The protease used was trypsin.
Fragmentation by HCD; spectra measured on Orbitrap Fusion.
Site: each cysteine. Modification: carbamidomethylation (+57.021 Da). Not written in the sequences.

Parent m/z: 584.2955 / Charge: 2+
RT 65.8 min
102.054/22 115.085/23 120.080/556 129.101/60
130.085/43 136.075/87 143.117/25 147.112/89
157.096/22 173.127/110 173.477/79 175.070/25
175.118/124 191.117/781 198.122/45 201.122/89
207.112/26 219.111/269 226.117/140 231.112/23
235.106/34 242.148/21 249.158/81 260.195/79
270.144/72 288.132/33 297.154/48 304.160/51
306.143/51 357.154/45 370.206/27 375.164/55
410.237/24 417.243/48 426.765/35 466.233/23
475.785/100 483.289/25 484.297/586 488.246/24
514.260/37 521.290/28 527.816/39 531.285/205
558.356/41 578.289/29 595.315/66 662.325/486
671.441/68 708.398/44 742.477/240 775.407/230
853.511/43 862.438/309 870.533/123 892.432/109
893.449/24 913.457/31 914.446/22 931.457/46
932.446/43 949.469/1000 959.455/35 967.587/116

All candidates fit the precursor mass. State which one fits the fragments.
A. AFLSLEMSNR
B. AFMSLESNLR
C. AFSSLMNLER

Final answer: C, AFSSLMNLER. Matches (b and y ions) = 3 for A, 3 for B and 10 for C.

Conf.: 99%
Annotation: 102.054: E immonium | 120.080: F immonium | 175.070: int(SS) | 175.118: y(1) | 191.117: a(2) | 207.112: int(FS-CO) | 219.111: b(2) | 235.106: int(FS) | 288.132: b(3)-H2O | 304.160: y(2) | 306.143: b(3) | 375.164: b(4)-H2O | 417.243: y(3) | 466.233: y(8)-H2O++ | 488.246: b(5)-H2O | 514.260: y(4)-NH3 | 531.285: y(4) | 662.325: y(5) | 775.407: y(6) | 862.438: y(7) | 931.457: y(8)-H2O | 932.446: y(8)-NH3 | 949.469: y(8)
Further peaks fit a co-eluting peptide: ISPQALNAIIK, 2+, precursor 584.36. Ions: 147.112: y(1) | 201.122: b(2) | 260.195: y(2) | 558.356: y(5) | 671.441: y(6) | 742.477: y(7) | 870.533: y(8) | 967.587: y(9)